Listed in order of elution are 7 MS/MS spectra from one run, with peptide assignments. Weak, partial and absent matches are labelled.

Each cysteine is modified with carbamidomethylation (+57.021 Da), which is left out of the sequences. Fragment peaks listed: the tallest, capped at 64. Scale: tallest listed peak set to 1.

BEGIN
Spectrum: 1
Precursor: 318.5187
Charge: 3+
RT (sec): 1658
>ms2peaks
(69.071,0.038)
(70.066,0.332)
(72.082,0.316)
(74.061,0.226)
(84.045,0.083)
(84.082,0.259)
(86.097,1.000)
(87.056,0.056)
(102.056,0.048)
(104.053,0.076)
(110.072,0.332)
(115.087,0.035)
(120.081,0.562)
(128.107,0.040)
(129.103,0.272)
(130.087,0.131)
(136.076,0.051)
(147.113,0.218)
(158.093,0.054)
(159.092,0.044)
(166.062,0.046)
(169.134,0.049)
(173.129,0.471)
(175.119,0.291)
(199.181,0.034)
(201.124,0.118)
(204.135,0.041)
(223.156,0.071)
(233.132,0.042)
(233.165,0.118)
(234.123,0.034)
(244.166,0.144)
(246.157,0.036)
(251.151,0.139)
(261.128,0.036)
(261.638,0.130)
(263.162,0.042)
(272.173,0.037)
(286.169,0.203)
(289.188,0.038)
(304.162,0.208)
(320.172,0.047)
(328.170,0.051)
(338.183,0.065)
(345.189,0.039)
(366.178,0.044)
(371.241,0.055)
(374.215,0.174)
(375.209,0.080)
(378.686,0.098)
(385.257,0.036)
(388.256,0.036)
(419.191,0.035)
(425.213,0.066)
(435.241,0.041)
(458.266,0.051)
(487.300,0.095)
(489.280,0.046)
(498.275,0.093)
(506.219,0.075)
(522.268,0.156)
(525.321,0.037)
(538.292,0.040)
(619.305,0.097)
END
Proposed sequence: SIVEHVAAK
Probability: 0.99
Modified residues: none
Matched intensity: 46%
Precursor neutral mass: 952.534 Da
Order not fixed by the main ion series: S1-I2, V3-E4
Assignments:
86.097,immonium L/I
173.129,a(2)
110.072,immonium H
72.082,immonium V
129.103,y(1)-H2O
84.082,immonium K-NH3
74.061,y(1) 2+
147.113,y(1)
130.087,y(1)-NH3
201.124,b(2)
84.045,immonium E-H2O
102.056,immonium E
366.178,internal-VEH
263.162,y(5) 2+
289.188,y(3)
525.321,y(5)
388.256,y(4)
Likely interfering peptide: SIHLSDER, 3+, precursor 319.50. Ions: y(1) 175.119, y(2) 304.162, b(3) 338.183, y(3) 419.191, y(4) 506.219, y(5) 619.305

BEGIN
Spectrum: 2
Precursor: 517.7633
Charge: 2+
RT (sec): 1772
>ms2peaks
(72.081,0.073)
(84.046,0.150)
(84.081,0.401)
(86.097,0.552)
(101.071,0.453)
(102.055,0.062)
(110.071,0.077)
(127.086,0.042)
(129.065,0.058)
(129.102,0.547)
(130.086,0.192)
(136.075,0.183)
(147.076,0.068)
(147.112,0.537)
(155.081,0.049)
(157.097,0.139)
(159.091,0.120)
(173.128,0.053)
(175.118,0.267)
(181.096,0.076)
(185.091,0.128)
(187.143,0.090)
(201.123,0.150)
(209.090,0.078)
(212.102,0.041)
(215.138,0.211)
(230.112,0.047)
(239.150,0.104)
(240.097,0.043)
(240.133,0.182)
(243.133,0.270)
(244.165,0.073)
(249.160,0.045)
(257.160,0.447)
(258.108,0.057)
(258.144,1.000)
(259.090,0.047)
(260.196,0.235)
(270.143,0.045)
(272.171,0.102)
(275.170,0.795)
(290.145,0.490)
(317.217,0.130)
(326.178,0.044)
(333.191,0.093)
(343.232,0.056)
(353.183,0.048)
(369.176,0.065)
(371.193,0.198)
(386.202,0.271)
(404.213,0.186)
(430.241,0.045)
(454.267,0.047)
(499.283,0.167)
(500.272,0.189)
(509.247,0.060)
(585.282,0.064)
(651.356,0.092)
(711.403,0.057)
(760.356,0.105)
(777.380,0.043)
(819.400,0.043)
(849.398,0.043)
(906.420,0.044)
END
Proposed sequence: KEKDSDGAGK
Probability: 0.45
Runners-up: KMIEEEQK (prob. 0.20)
Different peptides fit this precursor.
Precursor neutral mass: 1033.512 Da
Assignments (best match):
258.144,b(2)
275.170,y(3)
129.102,y(1)-H2O
147.112,y(1)
257.160,y(3)-H2O
84.081,immonium K-NH3
130.086,y(1)-NH3
240.133,b(2)-H2O
84.046,immonium E-H2O
760.356,b(7)
102.055,immonium E
509.247,precursor-NH3 2+
906.420,y(9)
777.380,y(8)

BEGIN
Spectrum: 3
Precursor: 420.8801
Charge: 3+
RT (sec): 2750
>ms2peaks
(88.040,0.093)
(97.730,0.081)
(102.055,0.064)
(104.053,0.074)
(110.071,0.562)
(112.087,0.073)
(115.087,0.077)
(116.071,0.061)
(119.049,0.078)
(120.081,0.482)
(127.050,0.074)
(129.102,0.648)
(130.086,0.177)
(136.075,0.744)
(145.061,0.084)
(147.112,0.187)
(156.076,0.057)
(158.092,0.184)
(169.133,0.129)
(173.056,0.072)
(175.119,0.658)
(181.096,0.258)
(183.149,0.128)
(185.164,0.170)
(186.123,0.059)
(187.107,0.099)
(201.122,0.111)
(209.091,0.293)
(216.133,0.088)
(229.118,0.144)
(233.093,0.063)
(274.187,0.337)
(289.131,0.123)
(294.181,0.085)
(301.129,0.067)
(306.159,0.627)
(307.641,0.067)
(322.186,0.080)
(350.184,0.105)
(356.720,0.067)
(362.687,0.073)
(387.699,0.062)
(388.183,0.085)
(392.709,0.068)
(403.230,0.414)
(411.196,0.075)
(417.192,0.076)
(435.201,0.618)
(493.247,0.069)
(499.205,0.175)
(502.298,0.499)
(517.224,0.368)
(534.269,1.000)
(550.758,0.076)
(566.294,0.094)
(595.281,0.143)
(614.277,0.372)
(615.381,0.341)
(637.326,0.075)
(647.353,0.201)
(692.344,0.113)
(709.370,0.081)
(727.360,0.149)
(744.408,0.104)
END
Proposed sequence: DGSKEPIVEMR
Probability: 0.99
Modified residues: none
Matched intensity: 39%
Precursor neutral mass: 1259.618 Da
Order not fixed by the main ion series: D1-G2, S3-K4
Assignments:
534.269,y(4)
175.119,y(1)
306.159,y(2)
435.201,y(3)
614.277,b(6)
517.224,b(5)
647.353,y(5)
158.092,y(1)-NH3
727.360,b(7)
289.131,y(2)-NH3
744.408,y(6)
88.040,a(1)
388.183,b(4)
145.061,a(2)
417.192,y(3)-H2O
104.053,immonium M
112.087,immonium R-NH3
173.056,b(2)
307.641,b(6) 2+
102.055,immonium E

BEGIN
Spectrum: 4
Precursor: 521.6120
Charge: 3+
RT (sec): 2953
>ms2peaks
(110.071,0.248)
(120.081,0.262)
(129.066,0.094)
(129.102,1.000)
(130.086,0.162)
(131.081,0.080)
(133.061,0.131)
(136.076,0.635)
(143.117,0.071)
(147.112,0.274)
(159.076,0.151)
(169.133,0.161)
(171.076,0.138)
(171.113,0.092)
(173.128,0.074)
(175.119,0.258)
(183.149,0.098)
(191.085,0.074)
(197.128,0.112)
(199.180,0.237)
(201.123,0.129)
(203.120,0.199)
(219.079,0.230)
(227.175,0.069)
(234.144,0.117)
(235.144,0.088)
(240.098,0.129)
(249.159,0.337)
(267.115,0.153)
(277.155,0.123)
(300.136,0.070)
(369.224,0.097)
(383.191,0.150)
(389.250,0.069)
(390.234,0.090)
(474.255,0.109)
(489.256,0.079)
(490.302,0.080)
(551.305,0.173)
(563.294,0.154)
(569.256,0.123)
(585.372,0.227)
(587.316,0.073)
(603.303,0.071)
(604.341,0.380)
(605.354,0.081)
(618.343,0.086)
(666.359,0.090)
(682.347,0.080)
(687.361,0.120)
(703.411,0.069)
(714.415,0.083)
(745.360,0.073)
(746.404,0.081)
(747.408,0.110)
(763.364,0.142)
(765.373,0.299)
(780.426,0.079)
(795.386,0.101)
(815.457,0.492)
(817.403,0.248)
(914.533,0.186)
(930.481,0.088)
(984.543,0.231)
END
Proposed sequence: TGEYKPSPVNTLTR
Probability: 0.99
Modified residues: none
Matched intensity: 21%
Precursor neutral mass: 1561.814 Da
Order not fixed by the main ion series: T1-G2, E3-K5, P6-S7, L12-T13
Assignments:
136.076,immonium Y
604.341,y(5)
175.119,y(1)
984.543,y(9)
159.076,b(2)
763.364,b(7)
131.081,a(2)
490.302,y(4)
587.316,y(5)-NH3
745.360,b(7)-H2O
389.250,y(3)
703.411,y(6)

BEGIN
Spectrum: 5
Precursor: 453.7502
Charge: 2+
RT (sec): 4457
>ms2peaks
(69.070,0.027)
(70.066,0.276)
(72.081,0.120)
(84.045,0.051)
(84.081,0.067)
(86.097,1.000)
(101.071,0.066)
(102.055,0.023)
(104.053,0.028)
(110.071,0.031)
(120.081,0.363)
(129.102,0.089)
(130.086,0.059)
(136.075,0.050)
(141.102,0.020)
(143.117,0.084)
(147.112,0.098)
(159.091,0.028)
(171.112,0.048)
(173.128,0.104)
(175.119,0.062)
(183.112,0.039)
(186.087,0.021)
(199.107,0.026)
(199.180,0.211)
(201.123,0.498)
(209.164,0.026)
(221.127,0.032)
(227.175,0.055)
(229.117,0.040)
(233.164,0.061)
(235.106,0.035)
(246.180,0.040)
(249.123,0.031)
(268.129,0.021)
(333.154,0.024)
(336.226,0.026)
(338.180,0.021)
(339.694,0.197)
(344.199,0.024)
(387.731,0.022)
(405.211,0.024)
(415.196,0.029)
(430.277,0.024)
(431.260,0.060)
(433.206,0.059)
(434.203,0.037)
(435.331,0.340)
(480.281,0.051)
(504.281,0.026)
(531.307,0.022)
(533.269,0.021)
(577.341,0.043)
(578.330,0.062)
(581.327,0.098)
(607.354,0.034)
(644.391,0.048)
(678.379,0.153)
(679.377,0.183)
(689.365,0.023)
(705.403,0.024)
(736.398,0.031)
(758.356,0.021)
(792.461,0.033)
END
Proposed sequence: DLPTSFVK
Probability: 0.98
Modified residues: none
Matched intensity: 59%
Precursor neutral mass: 905.486 Da
Order not fixed by the main ion series: D1-L2, S5-F6
Assignments:
86.097,immonium L/I
201.123,a(2)
120.081,immonium F
70.066,immonium P
339.694,y(6) 2+
678.379,y(6)
72.081,immonium V
581.327,y(5)
147.112,y(1)
129.102,y(1)-H2O
84.081,immonium K-NH3
130.086,y(1)-NH3
433.206,internal-PTSF
480.281,y(4)
171.112,internal-PT-CO
229.117,b(2)
246.180,y(2)
235.106,internal-SF
199.107,internal-PT

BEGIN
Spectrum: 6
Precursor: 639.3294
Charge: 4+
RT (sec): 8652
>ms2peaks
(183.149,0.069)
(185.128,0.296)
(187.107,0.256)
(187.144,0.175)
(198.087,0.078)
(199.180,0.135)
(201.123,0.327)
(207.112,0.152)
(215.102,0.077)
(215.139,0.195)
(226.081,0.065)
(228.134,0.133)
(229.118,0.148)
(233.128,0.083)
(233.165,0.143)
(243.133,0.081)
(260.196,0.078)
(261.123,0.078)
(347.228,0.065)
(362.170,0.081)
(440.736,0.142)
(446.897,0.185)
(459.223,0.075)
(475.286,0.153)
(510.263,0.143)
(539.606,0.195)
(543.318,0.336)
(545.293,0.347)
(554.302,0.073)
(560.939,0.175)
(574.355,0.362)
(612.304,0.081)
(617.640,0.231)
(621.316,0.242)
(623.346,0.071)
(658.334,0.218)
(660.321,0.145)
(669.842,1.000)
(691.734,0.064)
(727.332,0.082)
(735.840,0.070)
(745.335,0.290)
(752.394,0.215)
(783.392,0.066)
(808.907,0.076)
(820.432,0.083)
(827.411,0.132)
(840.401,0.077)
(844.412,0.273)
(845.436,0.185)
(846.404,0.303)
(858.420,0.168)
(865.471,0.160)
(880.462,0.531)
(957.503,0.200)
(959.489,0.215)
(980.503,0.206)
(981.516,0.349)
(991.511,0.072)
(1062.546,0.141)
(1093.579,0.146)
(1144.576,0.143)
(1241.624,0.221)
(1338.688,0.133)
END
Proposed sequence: ALQSLLESLTCPPYTPTQHLER
Probability: 0.90
Modified residues: only the fixed ones
Matched intensity: 31%
Precursor neutral mass: 2553.288 Da
Order not fixed by the main ion series: A1-L2, Q3-C11, P16-Q18, H19-R22
Assignments:
669.842,y(11) 2+
880.462,y(7)
981.516,y(8)
185.128,b(2)
621.316,y(10) 2+
1241.624,y(10)
446.897,y(11) 3+
1144.576,y(9)
440.736,y(7) 2+
1338.688,y(11)
362.170,internal-PYT
612.304,y(10)-H2O 2+
459.223,internal-PPYT
554.302,y(4)

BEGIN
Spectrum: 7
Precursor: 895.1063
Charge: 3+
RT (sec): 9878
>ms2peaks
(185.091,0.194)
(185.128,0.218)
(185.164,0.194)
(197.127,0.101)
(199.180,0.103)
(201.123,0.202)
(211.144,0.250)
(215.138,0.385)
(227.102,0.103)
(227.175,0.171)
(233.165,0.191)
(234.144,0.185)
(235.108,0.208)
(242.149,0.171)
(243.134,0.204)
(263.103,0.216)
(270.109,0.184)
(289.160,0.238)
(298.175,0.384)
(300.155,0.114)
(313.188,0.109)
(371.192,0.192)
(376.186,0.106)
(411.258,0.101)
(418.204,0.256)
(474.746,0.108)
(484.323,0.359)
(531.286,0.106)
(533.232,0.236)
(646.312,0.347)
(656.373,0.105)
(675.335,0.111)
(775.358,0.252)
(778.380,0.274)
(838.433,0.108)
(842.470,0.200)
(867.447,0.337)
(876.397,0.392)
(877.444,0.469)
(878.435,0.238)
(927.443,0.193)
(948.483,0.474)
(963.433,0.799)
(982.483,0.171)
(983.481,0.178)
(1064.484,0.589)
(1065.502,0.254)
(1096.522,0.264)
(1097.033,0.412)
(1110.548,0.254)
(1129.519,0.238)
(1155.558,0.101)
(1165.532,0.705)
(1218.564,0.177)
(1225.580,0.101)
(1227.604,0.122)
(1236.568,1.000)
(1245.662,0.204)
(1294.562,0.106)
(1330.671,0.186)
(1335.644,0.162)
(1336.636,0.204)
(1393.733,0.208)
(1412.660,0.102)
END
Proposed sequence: LEQM(ox)FLVALADTVATTSTELDENR
Probability: 0.99
Modified residues: oxidation on M4
Matched intensity: 52%
Precursor neutral mass: 2682.297 Da
Order not fixed by the main ion series: L1-E2, M4-L6, L9-T12, N23-R24
Assignments:
1236.568,y(11)
963.433,y(8)
1165.532,y(10)
1064.484,y(9)
948.483,b(8)
877.444,b(7)
876.397,y(7)
215.138,a(2)
646.312,y(5)
778.380,b(6)
418.204,y(3)
775.358,y(6)
289.160,y(2)
533.232,y(4)
185.128,internal-AL
1336.636,y(12) M+1
243.134,b(2)
201.123,internal-TV
371.192,b(3)
1330.671,b(12)-H2O
1218.564,y(11)-H2O
1335.644,y(12)
300.155,internal-LAD

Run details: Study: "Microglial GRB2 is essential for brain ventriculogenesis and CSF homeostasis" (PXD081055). Sample: Mus musculus. Experimental condition: material: whole brain; genotype: wild type (Grb2 fl/fl control). Proteolytic enzyme: trypsin. Instrument: Q Exactive Plus (fragmentation by HCD).